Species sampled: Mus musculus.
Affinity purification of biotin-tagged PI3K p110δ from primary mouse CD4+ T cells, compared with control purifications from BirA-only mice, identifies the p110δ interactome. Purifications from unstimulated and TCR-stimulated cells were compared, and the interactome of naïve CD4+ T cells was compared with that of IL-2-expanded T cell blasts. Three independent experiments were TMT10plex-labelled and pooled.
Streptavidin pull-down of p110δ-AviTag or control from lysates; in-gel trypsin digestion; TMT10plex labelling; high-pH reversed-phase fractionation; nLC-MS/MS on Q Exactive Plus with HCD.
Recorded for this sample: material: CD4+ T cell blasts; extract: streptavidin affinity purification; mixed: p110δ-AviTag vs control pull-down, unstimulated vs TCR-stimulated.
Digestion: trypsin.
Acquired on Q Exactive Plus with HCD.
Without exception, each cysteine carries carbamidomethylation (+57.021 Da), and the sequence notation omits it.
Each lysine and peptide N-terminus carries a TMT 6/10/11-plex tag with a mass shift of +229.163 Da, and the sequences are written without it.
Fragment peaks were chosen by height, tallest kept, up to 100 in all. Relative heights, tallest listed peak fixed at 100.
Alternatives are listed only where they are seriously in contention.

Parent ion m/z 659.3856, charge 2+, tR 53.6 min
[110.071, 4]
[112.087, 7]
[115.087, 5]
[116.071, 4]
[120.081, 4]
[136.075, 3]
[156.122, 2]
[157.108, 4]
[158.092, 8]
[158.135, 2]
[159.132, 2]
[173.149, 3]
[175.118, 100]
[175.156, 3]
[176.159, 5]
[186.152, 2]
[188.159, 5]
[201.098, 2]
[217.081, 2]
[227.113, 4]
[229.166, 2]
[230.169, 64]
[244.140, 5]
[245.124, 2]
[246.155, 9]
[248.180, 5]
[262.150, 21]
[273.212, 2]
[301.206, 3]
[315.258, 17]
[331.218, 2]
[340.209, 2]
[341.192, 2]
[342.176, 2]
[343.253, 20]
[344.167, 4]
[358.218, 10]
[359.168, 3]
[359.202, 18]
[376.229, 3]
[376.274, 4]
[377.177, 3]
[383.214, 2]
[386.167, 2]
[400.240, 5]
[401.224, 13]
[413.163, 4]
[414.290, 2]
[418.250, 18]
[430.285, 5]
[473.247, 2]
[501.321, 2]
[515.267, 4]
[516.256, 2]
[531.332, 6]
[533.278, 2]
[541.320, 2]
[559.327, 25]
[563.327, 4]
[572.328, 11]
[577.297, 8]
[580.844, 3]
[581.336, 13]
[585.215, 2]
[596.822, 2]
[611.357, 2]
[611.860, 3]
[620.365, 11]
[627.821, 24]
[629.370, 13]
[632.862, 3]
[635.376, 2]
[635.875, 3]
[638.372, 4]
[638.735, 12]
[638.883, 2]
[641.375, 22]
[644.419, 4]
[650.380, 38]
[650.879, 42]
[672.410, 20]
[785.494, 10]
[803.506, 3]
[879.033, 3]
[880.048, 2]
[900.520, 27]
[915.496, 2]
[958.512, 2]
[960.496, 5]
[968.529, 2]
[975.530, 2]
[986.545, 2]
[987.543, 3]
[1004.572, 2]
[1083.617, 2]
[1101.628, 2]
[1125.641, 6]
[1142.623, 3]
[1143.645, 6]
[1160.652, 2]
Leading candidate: ISEIIDSRR [99%]
Molecular formula: C53[13C]4H101N16[15N]O18
Precursor mass error: -3.7 ppm
Intensity explained: 61%
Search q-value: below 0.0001
From protein: Phosphatidylinositol 3-kinase regulatory subunit alpha (Pik3r1, P26450)
Residues: 535-543
Species: Mus musculus
Observed mass: 1316.757 Da
Residues whose order the peaks leave open: none
Labelled peaks: imm. R-NH3 = 112.087 | y1-H2O = 157.108 | y1-NH3 = 158.092 | y1 = 175.118 | internal SE = 217.081 | cleaved tag = 230.169 | internal SR = 244.140 | a1 = 315.258 | y2 = 331.218 | b1 = 343.253 | internal DSR = 359.168 | y3-H2O = 400.240 | y3-NH3 = 401.224 | y3 = 418.250 | b2 = 430.285 | y4-H2O = 515.267 | y4-NH3 = 516.256 | a3 = 531.332 | y4 = 533.278 | b3-H2O = 541.320 | b3 = 559.327 | b8-H2O²⁺ = 563.327 | b8²⁺ = 572.328 | a4 = 644.419 | p-H2O²⁺ = 650.380 | p-NH3²⁺ = 650.879 | b4 = 672.410 | b5 = 785.494 | b6 = 900.520 | b7 = 987.543 | b8-H2O = 1125.641 | b8 = 1143.645